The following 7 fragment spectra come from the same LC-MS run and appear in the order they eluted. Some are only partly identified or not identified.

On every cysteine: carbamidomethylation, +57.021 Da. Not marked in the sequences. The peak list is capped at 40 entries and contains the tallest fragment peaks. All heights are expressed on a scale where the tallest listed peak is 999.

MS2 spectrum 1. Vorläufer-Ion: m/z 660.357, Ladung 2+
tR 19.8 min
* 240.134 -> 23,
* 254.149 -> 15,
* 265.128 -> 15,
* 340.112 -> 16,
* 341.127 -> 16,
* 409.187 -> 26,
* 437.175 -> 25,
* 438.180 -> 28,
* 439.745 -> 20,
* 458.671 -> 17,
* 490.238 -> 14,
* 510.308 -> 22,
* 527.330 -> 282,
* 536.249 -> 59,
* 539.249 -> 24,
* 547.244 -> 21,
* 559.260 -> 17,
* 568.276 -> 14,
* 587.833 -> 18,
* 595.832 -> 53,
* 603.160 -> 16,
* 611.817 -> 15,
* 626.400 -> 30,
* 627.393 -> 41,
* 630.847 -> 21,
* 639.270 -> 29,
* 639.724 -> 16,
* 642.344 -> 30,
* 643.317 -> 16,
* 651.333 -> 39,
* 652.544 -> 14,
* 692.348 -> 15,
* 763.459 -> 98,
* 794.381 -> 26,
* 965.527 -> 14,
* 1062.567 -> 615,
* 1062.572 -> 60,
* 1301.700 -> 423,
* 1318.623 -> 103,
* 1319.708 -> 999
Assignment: EKPSDHVPVVGR
Certainty: almost certain
Lower-ranked matches: none found
What each peak is: precursor+ = 1319.708 | y10+ = 1062.567 | y5+ = 527.330 | y7+ = 763.459 | internal PSDHV = 536.249 | y11++ = 595.832 | y6+ = 626.400 | internal PSDH = 437.175 | b5-H2O+ = 539.249 | b2-H2O+ = 240.134 | y5-NH3+ = 510.308 | y8++ = 439.745 | y9+ = 965.527

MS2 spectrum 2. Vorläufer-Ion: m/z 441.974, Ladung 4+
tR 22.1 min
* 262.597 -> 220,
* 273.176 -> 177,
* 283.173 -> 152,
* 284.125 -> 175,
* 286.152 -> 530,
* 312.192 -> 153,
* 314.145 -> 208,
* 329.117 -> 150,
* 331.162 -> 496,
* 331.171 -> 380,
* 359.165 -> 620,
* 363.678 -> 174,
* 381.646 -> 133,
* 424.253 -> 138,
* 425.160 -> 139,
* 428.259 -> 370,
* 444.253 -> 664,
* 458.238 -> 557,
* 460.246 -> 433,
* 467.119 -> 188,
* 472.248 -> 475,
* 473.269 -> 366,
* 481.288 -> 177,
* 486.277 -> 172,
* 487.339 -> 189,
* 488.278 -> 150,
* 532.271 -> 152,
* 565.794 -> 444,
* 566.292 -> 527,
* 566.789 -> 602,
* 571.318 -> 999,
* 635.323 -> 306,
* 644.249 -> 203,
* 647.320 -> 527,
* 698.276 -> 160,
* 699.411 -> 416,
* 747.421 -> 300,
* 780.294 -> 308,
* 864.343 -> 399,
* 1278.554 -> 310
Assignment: RDSLYCDRPDALKR
Certainty: highly likely
Lower-ranked matches: none found
What each peak is: a4+ = 444.253 | b3+ = 359.165 | y9++ 13C2 = 566.789 | y9++ 13C = 566.292 | y10++ = 647.320 | b4+ = 472.248 | y9++ = 565.794 | y6+ = 699.411 | a3+ = 331.171 | y7++ = 428.259 | b10+ = 1278.554 | b5+ = 635.323 | y4+ = 487.339 | internal PDA = 284.125

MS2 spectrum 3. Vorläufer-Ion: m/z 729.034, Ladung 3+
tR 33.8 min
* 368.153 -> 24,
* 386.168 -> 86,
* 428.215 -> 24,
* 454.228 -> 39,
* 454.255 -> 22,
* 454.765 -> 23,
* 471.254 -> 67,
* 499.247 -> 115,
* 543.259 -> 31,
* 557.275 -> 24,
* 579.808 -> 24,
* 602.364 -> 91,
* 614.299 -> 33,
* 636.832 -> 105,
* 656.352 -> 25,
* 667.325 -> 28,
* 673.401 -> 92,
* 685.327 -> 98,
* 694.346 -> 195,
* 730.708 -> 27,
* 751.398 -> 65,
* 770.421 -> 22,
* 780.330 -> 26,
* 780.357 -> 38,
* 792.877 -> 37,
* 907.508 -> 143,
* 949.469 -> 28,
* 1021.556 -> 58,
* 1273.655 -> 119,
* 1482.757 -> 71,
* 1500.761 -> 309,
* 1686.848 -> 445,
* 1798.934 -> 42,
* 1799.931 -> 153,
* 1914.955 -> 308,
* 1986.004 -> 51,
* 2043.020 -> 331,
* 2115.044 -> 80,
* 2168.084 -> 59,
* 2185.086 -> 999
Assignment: AAGADLWLDGGHNPHAGLAVSR
Certainty: almost certain
Lower-ranked matches: none found
What each peak is: precursor+ = 2185.086 | y16+ = 1686.848 | y20+ = 2043.020 | y15+ = 1500.761 | y18+ = 1914.955 | y14++ = 694.346 | y17+ = 1799.931 | y9+ = 907.508 | b6+ = 499.247 | y13++ = 636.832 | b7+ = 685.327 | y7+ = 673.401 | y6+ = 602.364 | b5+ = 386.168 | y15-H2O+ = 1482.757 | a6+ = 471.254 | y10+ = 1021.556 | y19+ = 1986.004 | b7-H2O+ = 667.325 | y18-NH3++ = 949.469 | b5-H2O+ = 368.153 | y11++ = 579.808 | y9++ = 454.255

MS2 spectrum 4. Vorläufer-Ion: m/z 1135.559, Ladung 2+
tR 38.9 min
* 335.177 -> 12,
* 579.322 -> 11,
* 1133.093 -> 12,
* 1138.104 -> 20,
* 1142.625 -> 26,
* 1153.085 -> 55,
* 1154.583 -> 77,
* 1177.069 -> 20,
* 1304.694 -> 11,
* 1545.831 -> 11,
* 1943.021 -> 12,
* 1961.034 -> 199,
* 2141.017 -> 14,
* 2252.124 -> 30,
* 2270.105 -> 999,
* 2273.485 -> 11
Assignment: GALTHVGDGSAGPAPGLFCVAMGK
Certainty: about even
Lower-ranked matches: none found
What each peak is: precursor+ = 2270.105 | y3+ = 335.177 | b6+ = 579.322

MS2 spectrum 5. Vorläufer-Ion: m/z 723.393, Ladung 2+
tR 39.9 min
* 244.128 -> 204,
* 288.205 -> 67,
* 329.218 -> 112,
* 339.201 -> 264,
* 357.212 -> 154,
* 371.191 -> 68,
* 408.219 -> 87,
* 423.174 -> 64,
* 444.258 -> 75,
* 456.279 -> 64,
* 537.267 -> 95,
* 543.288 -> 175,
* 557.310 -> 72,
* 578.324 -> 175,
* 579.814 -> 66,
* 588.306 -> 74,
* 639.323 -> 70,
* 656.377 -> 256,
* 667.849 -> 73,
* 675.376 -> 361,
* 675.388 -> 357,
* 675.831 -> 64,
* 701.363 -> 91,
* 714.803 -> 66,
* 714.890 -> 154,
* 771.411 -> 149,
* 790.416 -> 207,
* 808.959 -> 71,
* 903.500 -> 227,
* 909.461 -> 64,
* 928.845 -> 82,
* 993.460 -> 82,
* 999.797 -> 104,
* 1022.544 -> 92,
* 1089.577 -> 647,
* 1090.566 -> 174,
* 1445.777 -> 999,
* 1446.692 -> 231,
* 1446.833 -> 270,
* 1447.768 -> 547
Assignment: DKIWLDPGIGFGK
Certainty: almost certain
Lower-ranked matches: none found
What each peak is: precursor+ = 1445.777 | y10+ = 1089.577 | y7+ = 675.388 | b3-H2O+ = 339.201 | b5+ = 656.377 | y9+ = 903.500 | y8+ = 790.416 | b2+ = 244.128 | b4+ = 543.288 | y6+ = 578.324 | b3+ = 357.212 | precursor-NH3++ = 714.890 | b6+ = 771.411 | a3+ = 329.218 | y4+ = 408.219

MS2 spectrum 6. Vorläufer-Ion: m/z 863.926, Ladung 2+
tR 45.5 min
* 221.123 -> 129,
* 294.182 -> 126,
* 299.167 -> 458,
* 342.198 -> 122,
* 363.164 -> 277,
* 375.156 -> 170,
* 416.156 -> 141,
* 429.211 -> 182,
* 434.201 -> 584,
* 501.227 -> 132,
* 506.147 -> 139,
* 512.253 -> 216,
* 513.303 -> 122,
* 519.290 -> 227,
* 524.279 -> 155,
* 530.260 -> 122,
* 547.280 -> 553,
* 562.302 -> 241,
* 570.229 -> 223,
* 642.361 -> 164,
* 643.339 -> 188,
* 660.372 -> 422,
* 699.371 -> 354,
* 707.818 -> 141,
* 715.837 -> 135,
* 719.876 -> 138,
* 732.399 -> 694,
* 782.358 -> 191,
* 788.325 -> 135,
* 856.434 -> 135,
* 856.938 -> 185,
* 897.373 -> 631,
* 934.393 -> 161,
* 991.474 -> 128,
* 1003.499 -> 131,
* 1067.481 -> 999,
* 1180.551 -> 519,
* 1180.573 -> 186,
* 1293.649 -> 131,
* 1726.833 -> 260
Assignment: TFNALLGIDEAEFMR
Certainty: highly likely
Lower-ranked matches: none found
What each peak is: y9+ = 1067.481 | y7+ = 897.373 | b4+ = 434.201 | b5+ = 547.280 | b6+ = 660.372 | b7-H2O+ = 699.371 | b3+ = 363.164 | precursor+ = 1726.833 | a5+ = 519.290 | y6+ = 782.358 | b6-NH3+ = 643.339 | y10+ = 1180.573 | b6-H2O+ = 642.361 | y11+ = 1293.649 | b5-NH3+ = 530.260

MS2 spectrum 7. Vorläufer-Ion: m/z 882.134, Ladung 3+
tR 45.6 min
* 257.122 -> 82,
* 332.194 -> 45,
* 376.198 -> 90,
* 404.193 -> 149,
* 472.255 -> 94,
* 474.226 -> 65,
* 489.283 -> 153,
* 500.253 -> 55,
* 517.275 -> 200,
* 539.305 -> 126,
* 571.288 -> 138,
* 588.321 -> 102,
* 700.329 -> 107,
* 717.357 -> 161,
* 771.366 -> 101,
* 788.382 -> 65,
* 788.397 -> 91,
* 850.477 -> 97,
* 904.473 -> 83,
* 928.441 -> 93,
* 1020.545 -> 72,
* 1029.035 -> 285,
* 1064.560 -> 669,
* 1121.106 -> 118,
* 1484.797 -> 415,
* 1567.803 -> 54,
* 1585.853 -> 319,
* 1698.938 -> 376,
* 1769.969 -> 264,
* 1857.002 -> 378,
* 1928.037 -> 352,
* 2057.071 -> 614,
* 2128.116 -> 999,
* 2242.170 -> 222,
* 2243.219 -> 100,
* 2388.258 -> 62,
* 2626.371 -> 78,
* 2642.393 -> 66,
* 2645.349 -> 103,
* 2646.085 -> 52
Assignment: AANFLAEASALTPGDLVVHIDHGIGR
Certainty: highly likely
Lower-ranked matches: none found
What each peak is: y21+ = 2128.116 | y21++ = 1064.560 | y20+ = 2057.071 | y14+ = 1484.797 | y18+ = 1857.002 | y16+ = 1698.938 | y19+ = 1928.037 | y15+ = 1585.853 | y20++ = 1029.035 | y17+ = 1769.969 | b5+ = 517.275 | b7+ = 717.357 | a5+ = 489.283 | b4+ = 404.193 | b6-NH3+ = 571.288 | y5+ = 539.305 | y22++ = 1121.106 | b7-NH3+ = 700.329 | b6+ = 588.321 | b8-NH3+ = 771.366 | b10-H2O+ = 928.441 | b8+ = 788.397 | a4+ = 376.198 | y8+ = 904.473 | b3+ = 257.122 | y20-NH3++ = 1020.545 | y23+ = 2388.258 | b5-NH3+ = 500.253 | internal FLA = 332.194

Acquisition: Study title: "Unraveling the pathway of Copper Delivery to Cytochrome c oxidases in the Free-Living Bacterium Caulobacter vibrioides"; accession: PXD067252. Sample species: Caulobacter vibrioides NA1000. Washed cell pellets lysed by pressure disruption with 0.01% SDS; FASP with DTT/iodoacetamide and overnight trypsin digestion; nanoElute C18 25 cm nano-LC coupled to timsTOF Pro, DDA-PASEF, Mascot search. Sample details: strain: NA1000; material: whole cells. Protein cleavage by trypsin. For these measurements the instrument was timsTOF Pro.